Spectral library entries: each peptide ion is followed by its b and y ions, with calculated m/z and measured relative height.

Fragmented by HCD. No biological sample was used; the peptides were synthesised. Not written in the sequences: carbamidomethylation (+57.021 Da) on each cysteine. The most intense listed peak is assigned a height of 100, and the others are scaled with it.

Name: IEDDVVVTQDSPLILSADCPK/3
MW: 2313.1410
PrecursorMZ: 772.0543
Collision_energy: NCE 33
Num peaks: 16
147.11 37 y1
243.13 36 b2
244.17 41 y2
358.16 13 b3
404.20 32 y3
473.19 19 b4
519.22 12 y4
572.26 22 b5
590.26 31 y5
671.32 42 b6
677.29 85 y6
790.38 100 y7
871.44 15 b8
903.46 38 y8
1113.60 51 y10
1315.66 18 y12

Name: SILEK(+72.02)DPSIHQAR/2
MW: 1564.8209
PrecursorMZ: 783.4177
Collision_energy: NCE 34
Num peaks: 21
175.12 7 y1
201.12 26 b2
246.16 4 y2
314.21 10 b3
374.21 7 y3
404.72 9 y7^2+
443.25 7 b4
511.27 13 y4
562.30 4 y9^2+
624.36 3 y5
626.82 2 y10^2+
683.36 4 y11^2+
711.39 4 y6
758.39 1 b6
808.44 100 y7
855.45 1 b7
923.47 22 y8
1123.59 17 y9
1192.62 1 b10
1252.63 13 y10
1365.71 9 y11

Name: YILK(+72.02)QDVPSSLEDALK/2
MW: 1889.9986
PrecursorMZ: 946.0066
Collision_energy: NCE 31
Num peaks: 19
147.11 24 y1
260.20 10 y2
277.15 45 b2
331.23 32 y3
390.24 19 b3
446.26 7 y4
515.28 10 b8^2+
575.30 14 y5
590.35 10 b4
651.33 12 y12^2+
658.86 5 b11^2+
718.41 3 b5
775.42 6 y7
872.95 7 b15^2+
959.50 100 y9
1058.57 14 y10
1173.60 37 y11
1301.66 28 y12
1501.77 11 y13